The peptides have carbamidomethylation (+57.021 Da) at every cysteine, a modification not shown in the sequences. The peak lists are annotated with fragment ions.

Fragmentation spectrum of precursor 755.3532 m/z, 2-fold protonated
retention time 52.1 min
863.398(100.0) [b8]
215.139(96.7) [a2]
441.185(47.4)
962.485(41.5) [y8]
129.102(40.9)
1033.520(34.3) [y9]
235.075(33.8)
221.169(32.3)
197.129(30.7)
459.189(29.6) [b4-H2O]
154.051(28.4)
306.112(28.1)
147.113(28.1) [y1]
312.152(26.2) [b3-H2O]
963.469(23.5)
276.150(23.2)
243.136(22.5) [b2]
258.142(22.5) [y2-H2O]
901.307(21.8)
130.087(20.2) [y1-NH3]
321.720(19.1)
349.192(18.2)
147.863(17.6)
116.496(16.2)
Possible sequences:
* EISM(+15.99)AVSEEELEK, probability 90%
Modified residues: oxidation on M4; Theoretical neutral mass: 1508.6916 Da; Share of listed intensity explained: 52%; Bond coverage: 5 of 12; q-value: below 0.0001; From protein: Dihydroxy-acid dehydratase (ilvD, Q04I44); Residues: 512-524; Organism: Streptococcus pneumoniae

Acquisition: Species listed for the study: Streptococcus pneumoniae TIGR4 and Streptococcus pneumoniae D39. Sample conditions: strain: TIGR4; genotype: wild type; material: cell lysate; extract: size-exclusion fractions 4-5, >10 kDa, SDS-PAGE band. The peptides come from proteins digested with trypsin. What were the spectra measured on? Q Exactive HF.